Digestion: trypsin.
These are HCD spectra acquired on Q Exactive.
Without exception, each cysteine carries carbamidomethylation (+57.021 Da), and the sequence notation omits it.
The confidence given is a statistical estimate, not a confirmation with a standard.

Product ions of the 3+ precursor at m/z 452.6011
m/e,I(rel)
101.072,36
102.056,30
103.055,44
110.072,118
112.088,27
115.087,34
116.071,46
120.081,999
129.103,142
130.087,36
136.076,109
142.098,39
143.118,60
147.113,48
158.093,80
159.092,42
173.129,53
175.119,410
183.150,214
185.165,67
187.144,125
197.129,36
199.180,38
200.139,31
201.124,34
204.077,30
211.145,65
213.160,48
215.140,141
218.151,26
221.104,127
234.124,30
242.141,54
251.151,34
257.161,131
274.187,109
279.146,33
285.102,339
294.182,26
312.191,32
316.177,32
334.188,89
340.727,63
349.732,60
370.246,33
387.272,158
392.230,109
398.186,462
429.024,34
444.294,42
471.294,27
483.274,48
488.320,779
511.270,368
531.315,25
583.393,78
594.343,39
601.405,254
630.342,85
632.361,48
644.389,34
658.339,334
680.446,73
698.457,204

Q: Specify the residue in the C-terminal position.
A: R, that is, arginine.

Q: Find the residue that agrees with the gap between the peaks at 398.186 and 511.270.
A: The gap is 113.084, which matches leucine or isoleucine (L/I), residue mass 113.084.

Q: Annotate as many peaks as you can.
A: 175.119 is y1 +R | 274.187 is y2 +V | 387.272 is y3 +L | 488.320 is y4 +T | 601.405 is y5 +L | 698.457 is y6 +P | 349.732 is y6^2+ | 285.102 is b2 +M[+15.9949]H | 398.186 is b3 +L | 511.270 is b4 +L | 658.339 is b5 +F | 158.093 is y1-NH3 | 257.161 is y2-NH3 | 370.246 is y3-NH3 | 471.294 is y4-NH3 | 583.393 is y5-H2O | 680.446 is y6-H2O | 340.727 is y6-H2O^2+ | 221.104 is b2-CH4SO | 334.188 is b3-CH4SO | 594.343 is b5-CH4SO | 483.274 is a4 | 630.342 is a5 | 183.150 is int(PL-CO) | 185.165 is int(LV-CO) | 187.144 is int(LT-CO) | 197.129 is int(LT-H2O) | 211.145 is int(PL) | 213.160 is int(LV) | 215.140 is int(LT) | 251.151 is int(HL) | 294.182 is int(PLT-H2O) | 312.191 is int(PLT) | 110.072 is imm H | 112.088 is imm R-NH3 | 120.081 is imm F

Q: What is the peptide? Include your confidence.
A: M[+15.9949]HLLFPLTLVR
ID confidence: near certain

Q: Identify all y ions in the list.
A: y1, y2, y3, y4, y5 and y6.

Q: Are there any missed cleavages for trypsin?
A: Missed cleavages: none.

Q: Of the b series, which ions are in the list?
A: b2, b3, b4 and b5.